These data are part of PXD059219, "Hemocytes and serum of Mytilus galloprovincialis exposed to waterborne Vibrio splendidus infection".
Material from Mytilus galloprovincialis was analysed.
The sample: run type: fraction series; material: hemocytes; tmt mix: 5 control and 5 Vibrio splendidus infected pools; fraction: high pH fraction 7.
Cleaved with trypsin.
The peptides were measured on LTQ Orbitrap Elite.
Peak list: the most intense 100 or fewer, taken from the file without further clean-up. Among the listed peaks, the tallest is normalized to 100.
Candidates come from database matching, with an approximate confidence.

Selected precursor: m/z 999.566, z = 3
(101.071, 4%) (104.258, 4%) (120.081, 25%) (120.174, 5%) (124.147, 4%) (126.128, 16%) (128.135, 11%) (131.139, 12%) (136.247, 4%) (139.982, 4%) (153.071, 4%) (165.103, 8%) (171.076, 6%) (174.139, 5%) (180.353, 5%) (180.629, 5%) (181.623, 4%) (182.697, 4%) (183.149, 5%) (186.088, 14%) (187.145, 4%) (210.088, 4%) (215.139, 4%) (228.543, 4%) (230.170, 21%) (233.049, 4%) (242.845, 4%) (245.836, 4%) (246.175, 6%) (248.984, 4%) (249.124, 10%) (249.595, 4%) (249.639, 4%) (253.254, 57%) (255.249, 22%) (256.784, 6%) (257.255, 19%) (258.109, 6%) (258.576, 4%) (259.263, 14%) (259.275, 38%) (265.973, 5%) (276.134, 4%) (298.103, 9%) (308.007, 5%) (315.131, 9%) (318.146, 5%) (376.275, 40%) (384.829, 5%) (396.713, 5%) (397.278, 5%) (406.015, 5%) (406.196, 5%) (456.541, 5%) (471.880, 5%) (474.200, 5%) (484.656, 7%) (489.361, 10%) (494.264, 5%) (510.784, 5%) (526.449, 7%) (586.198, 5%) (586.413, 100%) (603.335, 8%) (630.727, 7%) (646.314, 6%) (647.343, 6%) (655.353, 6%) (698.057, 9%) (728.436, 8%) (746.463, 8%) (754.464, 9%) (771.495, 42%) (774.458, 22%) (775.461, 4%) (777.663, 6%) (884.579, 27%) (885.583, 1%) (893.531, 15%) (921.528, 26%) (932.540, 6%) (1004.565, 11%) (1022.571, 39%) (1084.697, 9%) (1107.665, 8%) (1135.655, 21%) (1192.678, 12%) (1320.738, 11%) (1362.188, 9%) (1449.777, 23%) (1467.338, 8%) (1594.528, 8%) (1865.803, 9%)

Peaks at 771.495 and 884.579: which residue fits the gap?
For a gap of 113.084, the match is leucine or isoleucine (L/I), with residue mass 113.084.

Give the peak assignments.
m/z 586.413: y3
m/z 771.495: y5
m/z 376.275: y1
m/z 1022.571: b7
m/z 884.579: y6
m/z 921.528: b6
m/z 120.081: imm F
m/z 1449.777: b11
m/z 774.458: b5
m/z 1135.655: b8
m/z 230.170: whole tag
m/z 126.128: reporter ion
m/z 893.531: a6
m/z 186.088: int(GQ)
m/z 1192.678: b9
m/z 131.139: reporter ion
m/z 1320.738: b10
m/z 1004.565: b7-H2O
m/z 128.135: reporter ion
m/z 249.124: int(TF)
m/z 489.361: y2
m/z 315.131: int(GQE)
m/z 1084.697: y8
m/z 754.464: y5-NH3
m/z 746.463: a5
m/z 1107.665: a8
m/z 258.109: int(QE)
m/z 187.145: int(TI-CO)
m/z 276.134: int(FQ)
m/z 775.461: b5 iso1
m/z 101.071: imm Q
m/z 215.139: int(TI)
m/z 885.583: y6 iso1

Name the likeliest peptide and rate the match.
IK[+229.1629]DSTFTIGQEFQSTSLIGQPLK[+229.1629] - 0.99

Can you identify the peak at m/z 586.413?
m/z 586.413 corresponds to y3, i.e. the last 3 residues (PLK), charge 1+.

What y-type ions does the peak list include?
y1, y2, y3, y5, y6 and y8.